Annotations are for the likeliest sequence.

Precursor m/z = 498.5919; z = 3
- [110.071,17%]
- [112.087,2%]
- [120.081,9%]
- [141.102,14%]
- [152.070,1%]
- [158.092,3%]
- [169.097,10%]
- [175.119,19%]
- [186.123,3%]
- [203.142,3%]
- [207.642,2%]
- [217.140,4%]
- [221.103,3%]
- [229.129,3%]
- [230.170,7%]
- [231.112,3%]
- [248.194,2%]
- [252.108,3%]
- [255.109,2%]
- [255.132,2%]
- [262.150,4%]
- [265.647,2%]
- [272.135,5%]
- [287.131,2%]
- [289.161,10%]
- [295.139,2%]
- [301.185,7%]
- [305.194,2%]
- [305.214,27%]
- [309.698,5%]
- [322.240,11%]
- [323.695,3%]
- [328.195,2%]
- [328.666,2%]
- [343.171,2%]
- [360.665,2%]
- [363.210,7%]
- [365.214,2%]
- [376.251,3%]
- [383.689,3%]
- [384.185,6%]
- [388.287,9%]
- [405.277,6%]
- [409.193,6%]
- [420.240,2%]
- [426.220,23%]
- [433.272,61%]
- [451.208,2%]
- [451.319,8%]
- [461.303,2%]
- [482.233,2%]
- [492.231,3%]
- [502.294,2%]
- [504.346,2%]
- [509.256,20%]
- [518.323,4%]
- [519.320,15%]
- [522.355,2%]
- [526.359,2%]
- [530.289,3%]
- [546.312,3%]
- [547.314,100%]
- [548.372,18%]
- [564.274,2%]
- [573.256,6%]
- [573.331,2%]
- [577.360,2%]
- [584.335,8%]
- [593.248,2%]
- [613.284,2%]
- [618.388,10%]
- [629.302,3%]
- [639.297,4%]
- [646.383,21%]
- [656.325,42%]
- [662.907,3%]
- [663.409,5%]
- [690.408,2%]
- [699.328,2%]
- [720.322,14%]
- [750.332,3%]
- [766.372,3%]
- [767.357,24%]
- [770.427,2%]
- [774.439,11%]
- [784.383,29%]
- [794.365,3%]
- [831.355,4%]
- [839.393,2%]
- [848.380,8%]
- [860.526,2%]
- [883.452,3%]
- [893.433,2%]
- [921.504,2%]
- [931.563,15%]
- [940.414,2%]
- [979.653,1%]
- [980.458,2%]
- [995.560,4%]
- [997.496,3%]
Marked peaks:
547.314 b2
433.272 b1
656.325 y5-64
784.383 y6-64
305.214 tag ion
426.220 y3
646.383 b3
509.256 y4-64
175.119 y1
110.071 immonium H
519.320 a2
720.322 y5
774.439 b4
289.161 y2
618.388 a3
120.081 immonium F
848.380 y6
573.256 y4
409.193 y3-17
405.277 a1
272.135 y2-17
831.355 y6-17
530.289 b2-17
883.452 y7-64
252.108 int(HN)
997.496 y8-64
158.092 y1-17
255.132 y4-64^2
360.665 y5^2
287.131 y4^2
328.666 y5-64^2
112.087 immonium R-17
921.504 b5
Best candidate: [+304.2071]-QNVQFM[+15.9949]HNR (firm)
Modified residues: a TMTpro tag on the N-terminus and oxidation on M6; Chemical formula: C57[13C]7H101N19[15N]2O18S; Precursor mass error: +0.6 ppm; Intensity explained: 63%; Backbone bonds with an ion: 8 of 8; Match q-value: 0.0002; Protein match: Ubiquitin carboxyl-terminal hydrolase 9X (Usp9x, P70398)

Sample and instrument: Sample: Mus musculus. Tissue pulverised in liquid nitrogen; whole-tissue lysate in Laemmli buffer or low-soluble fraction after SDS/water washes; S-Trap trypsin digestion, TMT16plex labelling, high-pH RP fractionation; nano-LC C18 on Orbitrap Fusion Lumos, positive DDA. Experimental condition: strain: C57BL/6J; genotype: wild type; mixed in run: ages 6, 15, 24 and 30 months. Proteins were subjected to digestion with trypsin. Run on Orbitrap Fusion Lumos.